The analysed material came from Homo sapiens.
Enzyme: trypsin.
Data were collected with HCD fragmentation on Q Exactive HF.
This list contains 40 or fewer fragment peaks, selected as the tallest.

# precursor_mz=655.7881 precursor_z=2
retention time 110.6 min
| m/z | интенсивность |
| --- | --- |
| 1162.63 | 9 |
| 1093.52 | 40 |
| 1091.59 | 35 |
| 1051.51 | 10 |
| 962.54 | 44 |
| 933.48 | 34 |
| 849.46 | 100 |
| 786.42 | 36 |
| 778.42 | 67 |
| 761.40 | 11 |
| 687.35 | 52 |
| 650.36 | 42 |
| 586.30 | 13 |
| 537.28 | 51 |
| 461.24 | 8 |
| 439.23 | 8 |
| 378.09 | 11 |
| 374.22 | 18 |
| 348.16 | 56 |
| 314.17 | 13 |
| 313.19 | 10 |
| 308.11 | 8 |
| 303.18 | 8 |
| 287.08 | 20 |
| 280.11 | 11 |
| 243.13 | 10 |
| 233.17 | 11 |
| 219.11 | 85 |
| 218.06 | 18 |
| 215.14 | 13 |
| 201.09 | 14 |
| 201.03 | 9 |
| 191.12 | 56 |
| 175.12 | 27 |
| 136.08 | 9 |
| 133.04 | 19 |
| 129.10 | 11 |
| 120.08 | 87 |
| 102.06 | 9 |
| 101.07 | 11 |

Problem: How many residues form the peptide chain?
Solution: Length: 10 residues.

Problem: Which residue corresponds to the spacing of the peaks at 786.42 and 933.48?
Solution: Measured gap 147.06 versus residue mass 147.07: a match to phenylalanine (F).

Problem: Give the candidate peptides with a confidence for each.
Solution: GC[+57.0215]C[+57.0215]FVTFYTR (very high, 99%)

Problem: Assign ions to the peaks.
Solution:
| m/z | ion |
|---|---|
| 120.08 | immonium F |
| 687.35 | y5 |
| 1093.52 | y8 |
| 786.42 | y6 |
| 933.48 | y7 |
| 175.12 | y1 |
| 133.04 | immonium C(cam) |
| 218.06 | b2 |
| 586.30 | y4 |
| 378.09 | b3 |
| 136.08 | immonium Y |
| 439.23 | y3 |
Likely also present: FAELAQIYAQR (2+, m/z 655.35): b2 219.11, y2 303.18, b3 348.16, y3 374.22, b4 461.24, y4 537.28, y5 650.36, y6 778.42, y7 849.46, y8 962.54, y9 1091.59